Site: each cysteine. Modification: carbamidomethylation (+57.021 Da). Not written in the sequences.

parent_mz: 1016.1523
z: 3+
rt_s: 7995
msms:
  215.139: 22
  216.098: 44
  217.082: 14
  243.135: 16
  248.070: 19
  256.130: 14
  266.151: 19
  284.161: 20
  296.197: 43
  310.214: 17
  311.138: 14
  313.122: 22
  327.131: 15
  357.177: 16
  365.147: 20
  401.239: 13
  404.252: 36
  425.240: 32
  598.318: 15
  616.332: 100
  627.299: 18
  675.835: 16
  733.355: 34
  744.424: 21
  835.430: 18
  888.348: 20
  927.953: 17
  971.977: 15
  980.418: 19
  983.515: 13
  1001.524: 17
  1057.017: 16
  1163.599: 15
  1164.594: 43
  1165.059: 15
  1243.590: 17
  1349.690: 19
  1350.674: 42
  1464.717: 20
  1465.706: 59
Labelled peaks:
y4	404.252
y6 +PD	616.332
y7 +K	744.424
y9 +Q(deam)Q	1001.524
y10 +Y	1164.594
y11 +W	1350.674
y11++	675.835
y12 +N(deam)	1465.706
y12++	733.355
y16++	971.977
y18++ +GI	1057.017
y22++	1243.590
b4	401.239
y6-H2O	598.318
y9-H2O	983.515
b3-H2O	296.197
internal TI	215.139
internal SQ	216.098
internal SC	248.070
internal SNY	365.147
Sequence: VTISCSASQGISNYLN(deam)WYQ(deam)QKPDGTVK (possible); else VTISCSASQGISNYLN(deam)WYQQ(deam)KPDGTVK (unlikely); else VTISCSASQGISN(deam)YLNWYQ(deam)QKPDGTVK (unlikely)
The peaks do not settle the modification site.

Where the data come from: The protease here was trypsin. Measured on Q Exactive HF (HCD).